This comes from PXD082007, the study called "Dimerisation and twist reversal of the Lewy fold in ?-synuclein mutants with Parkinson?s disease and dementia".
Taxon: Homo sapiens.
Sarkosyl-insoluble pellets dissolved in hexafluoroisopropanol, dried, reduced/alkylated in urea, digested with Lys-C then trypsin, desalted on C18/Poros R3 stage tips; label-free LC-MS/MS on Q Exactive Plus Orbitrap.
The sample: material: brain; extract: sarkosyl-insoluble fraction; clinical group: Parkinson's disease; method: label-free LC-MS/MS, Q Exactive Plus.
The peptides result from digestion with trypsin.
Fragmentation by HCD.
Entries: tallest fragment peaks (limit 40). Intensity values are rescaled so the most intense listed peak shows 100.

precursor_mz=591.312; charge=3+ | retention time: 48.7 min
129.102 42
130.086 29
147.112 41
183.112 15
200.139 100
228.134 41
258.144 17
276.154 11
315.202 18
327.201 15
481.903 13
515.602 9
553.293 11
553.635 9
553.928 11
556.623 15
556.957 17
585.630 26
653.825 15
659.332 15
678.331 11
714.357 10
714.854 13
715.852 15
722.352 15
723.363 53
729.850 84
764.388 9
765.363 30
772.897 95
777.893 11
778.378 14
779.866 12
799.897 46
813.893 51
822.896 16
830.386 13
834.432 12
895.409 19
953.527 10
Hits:
1. NLVQKERELEEQEK (0.90)
Theoretical neutral mass: 1770.9112 Da
Explained intensity: 53%
Bonds covered: 6 of 13
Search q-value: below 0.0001
Source protein: Ubiquitin carboxyl-terminal hydrolase 47 (USP47, Q96K76)
Position in protein: 584-597
Organism: Homo sapiens
Observed mass: 1770.914 Da
Fragment assignments:
a2 200.14
y12^2+ 772.90
y11^2+ 723.36
y1-H2O 129.10
y1 147.11
b2 228.13
y1-NH3 130.09
precursor-NH3^3+ 585.63
y2-H2O 258.14
b3 327.20
y10^2+ 659.33
y11-NH3^2+ 714.85
y13^3+ 553.29
y2 276.15
y11-H2O^2+ 714.36
y12-NH3^2+ 764.39
y12^3+ 515.60